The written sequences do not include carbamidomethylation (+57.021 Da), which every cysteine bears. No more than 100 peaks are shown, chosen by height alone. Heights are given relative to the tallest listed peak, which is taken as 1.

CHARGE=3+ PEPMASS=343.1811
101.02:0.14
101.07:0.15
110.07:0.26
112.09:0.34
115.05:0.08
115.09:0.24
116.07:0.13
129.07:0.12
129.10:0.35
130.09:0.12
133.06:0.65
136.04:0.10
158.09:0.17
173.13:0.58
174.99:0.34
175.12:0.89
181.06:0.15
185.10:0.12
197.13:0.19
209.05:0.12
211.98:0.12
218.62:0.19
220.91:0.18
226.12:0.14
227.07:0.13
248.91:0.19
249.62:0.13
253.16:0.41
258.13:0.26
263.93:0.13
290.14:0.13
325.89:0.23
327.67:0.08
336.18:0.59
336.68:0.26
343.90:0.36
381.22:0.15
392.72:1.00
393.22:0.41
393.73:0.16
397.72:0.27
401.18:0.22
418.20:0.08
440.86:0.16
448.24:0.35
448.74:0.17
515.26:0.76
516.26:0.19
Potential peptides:
1) DQIRPQDR | high
PTMs: none; Chemical formula: C41H70N16O15; Matched intensity: 52%; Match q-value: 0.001; Precursor neutral mass: 1026.521 Da; Termini: one end was not made by the enzyme; Order taken from the database: D1-Q2
Peak labels:
101.07 → imm Q
112.09 → imm R-NH3
158.09 → y1-NH3
175.12 → y1
226.12 → int. PQ
227.07 → b2-NH3
249.62 → y4-NH3++
258.13 → y4++
290.14 → y2
327.67 → y5-NH3++
336.18 → y5++
336.68 → y5++ 13C
392.72 → y6++
393.22 → y6++ 13C
393.73 → y6++ 13C2
401.18 → y3-NH3
418.20 → y3
448.24 → y7-NH3++
448.74 → y7-NH3++ 13C
515.26 → y4
516.26 → y4 13C

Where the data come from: Derived from Rattus norvegicus. Sample details: method: nanoLC-MS/MS, data-dependent acquisition, label-free. The sample was digested using trypsin.